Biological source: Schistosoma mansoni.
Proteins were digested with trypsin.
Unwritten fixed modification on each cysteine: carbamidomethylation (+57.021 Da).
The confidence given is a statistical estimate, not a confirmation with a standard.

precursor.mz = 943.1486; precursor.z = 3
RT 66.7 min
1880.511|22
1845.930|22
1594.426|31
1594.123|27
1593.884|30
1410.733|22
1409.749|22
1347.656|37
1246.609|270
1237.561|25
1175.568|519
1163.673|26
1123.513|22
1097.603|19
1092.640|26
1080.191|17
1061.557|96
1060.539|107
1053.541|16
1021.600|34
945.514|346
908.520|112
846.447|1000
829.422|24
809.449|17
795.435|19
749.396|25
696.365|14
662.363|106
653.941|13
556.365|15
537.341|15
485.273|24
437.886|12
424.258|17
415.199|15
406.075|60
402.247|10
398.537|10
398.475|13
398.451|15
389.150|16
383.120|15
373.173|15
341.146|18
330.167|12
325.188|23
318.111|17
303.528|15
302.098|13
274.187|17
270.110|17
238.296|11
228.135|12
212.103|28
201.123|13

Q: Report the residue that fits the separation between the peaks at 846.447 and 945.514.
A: Taking the difference yields 99.067, in agreement with valine (V), residue mass 99.068.

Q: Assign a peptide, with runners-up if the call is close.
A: LKNEPNLVLAAMDATAN(+0.98)DVPSPYQVR
Posterior probability: 99%
Not ruled out: none

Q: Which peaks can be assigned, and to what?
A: 846.447 [y7] | 1175.568 [y10] | 945.514 [y8] | 1246.609 [y11] | 908.520 [b8] | 1060.539 [y9] | 662.363 [y5] | 1347.656 [y12] | 1021.600 [b9] | 212.103 [internal PN] | 1092.640 [b10] | 1163.673 [b11] | 749.396 [y6] | 485.273 [b4] | 829.422 [y7-NH3] | 325.188 [internal PNL] | 1409.749 [b13] | 341.146 [internal NEP] | 274.187 [y2] | 424.258 [internal PNLV] | 809.449 [b7] | 318.111 [internal AMD] | 389.150 [internal AAMD] | 537.341 [internal PNLVL] | 696.365 [b6] | 302.098 [internal AN(+0.98)D] | 228.135 [internal NL] | 402.247 [y3]

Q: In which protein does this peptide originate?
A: Protein disulfide-isomerase (G4VFC2), residues 405 to 430.

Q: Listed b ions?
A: b4, b6, b7, b8, b9, b10, b11 and b13.

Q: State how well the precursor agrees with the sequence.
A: Error in ppm: +0.6 (calculated m/z 943.1480).

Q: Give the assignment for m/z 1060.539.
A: Ion y9 is the peak at m/z 1060.539: the last 9 residues (DVPSPYQVR), charge 1+.